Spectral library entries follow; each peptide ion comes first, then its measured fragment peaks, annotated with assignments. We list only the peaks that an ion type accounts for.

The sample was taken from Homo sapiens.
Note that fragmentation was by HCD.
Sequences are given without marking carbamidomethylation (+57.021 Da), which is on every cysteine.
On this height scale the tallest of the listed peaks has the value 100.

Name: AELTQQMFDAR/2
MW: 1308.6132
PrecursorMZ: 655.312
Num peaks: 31
120.08 2 imm F
158.09 2 y_1-NH3
173.09 49 a_2
175.12 14 y_1
187.14 11 internal LT-CO
201.09 91 b_2
215.14 12 internal LT
229.13 2 y_2-NH3
230.11 16 internal TQ
243.13 3 internal EL
246.16 100 y_2
314.17 17 b_3
358.17 4 internal TQQ
361.18 22 y_3
397.21 11 b_4-H2O
415.22 14 b_4
439.20 12 y_7-H2O^2
448.20 3 y_7^2
508.25 27 y_4
525.27 3 b_5-H2O
543.28 4 b_5
546.27 6 y_9-H2O^2
639.29 46 y_5
749.34 5 y_6-H2O
750.33 14 y_6-NH3
767.35 76 y_6
877.40 7 y_7-H2O
878.38 19 y_7-NH3
895.41 60 y_7
996.46 75 y_8
1109.54 28 y_9
Certainty: 99%

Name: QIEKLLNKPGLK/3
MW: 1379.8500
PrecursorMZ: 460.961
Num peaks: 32
129.10 71 y_1-H2O
130.09 16 y_1-NH3
147.11 16 y_1
155.08 13 internal PG
225.12 15 b_2-NH3
240.14 24 internal EK-H2O
242.15 18 b_2
243.15 8 internal NK
258.15 8 internal EK
260.20 7 y_2
268.17 17 internal PGL
317.22 9 y_3
353.22 9 internal IEK-H2O
371.23 12 internal IEK
396.26 23 y_4-H2O
414.27 100 y_4
441.79 6 y_8^2
482.26 23 b_4-NH3
499.29 6 b_4
505.84 16 y_9^2
542.37 20 y_5
552.34 9 b_10-H2O^2
561.36 38 y_10-H2O^2
570.36 26 y_10^2
594.37 8 b_5-H2O
595.35 12 b_5-NH3
612.37 9 b_5
639.39 6 y_6-NH3
656.41 44 y_6
769.50 47 y_7
882.58 34 y_8
1010.68 9 y_9
Certainty: 99%